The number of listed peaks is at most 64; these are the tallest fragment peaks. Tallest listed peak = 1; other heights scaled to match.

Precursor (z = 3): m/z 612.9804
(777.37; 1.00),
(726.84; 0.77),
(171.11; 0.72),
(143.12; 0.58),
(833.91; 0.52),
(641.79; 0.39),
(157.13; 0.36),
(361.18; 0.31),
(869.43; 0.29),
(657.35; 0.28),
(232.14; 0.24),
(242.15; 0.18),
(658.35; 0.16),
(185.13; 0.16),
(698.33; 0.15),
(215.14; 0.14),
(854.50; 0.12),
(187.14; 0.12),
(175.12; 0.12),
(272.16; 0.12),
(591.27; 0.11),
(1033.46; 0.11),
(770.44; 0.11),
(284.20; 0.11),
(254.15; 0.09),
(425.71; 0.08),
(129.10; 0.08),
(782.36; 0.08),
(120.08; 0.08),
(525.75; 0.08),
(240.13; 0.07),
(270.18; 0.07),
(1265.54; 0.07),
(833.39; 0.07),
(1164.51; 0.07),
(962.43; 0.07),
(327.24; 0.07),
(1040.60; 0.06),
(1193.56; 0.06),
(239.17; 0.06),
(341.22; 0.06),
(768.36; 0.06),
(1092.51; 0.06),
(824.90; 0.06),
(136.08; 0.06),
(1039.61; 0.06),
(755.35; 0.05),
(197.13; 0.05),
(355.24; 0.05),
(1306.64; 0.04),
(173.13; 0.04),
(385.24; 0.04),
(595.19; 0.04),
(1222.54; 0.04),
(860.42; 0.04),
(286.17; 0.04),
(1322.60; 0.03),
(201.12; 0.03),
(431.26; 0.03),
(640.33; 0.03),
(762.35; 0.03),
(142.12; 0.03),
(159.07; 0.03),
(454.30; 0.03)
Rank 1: VALTGLTMAEAFRDEGR
Match confidence: 99%
Mods: none; Elemental formula: C78H129N23O26S; Error: -0.3 ppm; Bond coverage: 12 of 16; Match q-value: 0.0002; Order not fixed by the main ion series: A9-E10, A11-D14
Assignments:
(777.37; 1.00) <y14(2+)>,
(726.84; 0.77) <y13(2+)>,
(171.11; 0.72) <b2>,
(143.12; 0.58) <a2>,
(833.91; 0.52) <y15(2+)>,
(641.79; 0.39) <y11(2+)>,
(157.13; 0.36) <?>,
(361.18; 0.31) <y3>,
(869.43; 0.29) <y16(2+)>,
(657.35; 0.28) <?>,
(232.14; 0.24) <y2>,
(242.15; 0.18) <?>,
(658.35; 0.16) <?>,
(185.13; 0.16) <?>,
(698.33; 0.15) <y12(2+)>,
(215.14; 0.14) <internal LT>,
(854.50; 0.12) <?>,
(187.14; 0.12) <internal LT-CO>,
(175.12; 0.12) <y1>,
(272.16; 0.12) <internal LTG>,
(591.27; 0.11) <y10(2+)>,
(1033.46; 0.11) <y9-NH3>,
(770.44; 0.11) <?>,
(284.20; 0.11) <b3>,
(254.15; 0.09) <internal LTG-H2O>,
(425.71; 0.08) <y7(2+)>,
(129.10; 0.08) <?>,
(782.36; 0.08) <?>,
(120.08; 0.08) <imm(F)>,
(525.75; 0.08) <y9(2+)>,
(240.13; 0.07) <?>,
(270.18; 0.07) <?>,
(1265.54; 0.07) <y11-NH3>,
(833.39; 0.07) <y7-NH3>,
(1164.51; 0.07) <y10-NH3>,
(962.43; 0.07) <y8-NH3>,
(327.24; 0.07) <?>,
(1040.60; 0.06) <?>,
(1193.56; 0.06) <?>,
(239.17; 0.06) <?>,
(341.22; 0.06) <?>,
(768.36; 0.06) <y14-H2O(2+)>,
(1092.51; 0.06) <?>,
(824.90; 0.06) <y15-H2O(2+)>,
(136.08; 0.06) <?>,
(1039.61; 0.06) <?>,
(755.35; 0.05) <?>,
(197.13; 0.05) <internal LT-H2O>,
(355.24; 0.05) <?>,
(1306.64; 0.04) <?>,
(173.13; 0.04) <?>,
(385.24; 0.04) <b4>,
(595.19; 0.04) <?>,
(1222.54; 0.04) <?>,
(860.42; 0.04) <y16-H2O(2+)>,
(286.17; 0.04) <internal ALT>,
(1322.60; 0.03) <?>,
(201.12; 0.03) <?>,
(431.26; 0.03) <?>,
(640.33; 0.03) <?>,
(762.35; 0.03) <y6-NH3>,
(142.12; 0.03) <?>,
(159.07; 0.03) <internal TG>,
(454.30; 0.03) <?>
Likely also present: AIGLVIPELNGK [z=2] - 185.13 b2; 242.15 b3; 431.26 y4; 454.30 b5; 657.35 y6; 770.44 y7; 1039.61 y10

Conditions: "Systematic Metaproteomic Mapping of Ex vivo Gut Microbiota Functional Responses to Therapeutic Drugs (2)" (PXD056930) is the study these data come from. Cleaved with trypsin. How were the spectra acquired? On Orbitrap Exploris 480, using HCD.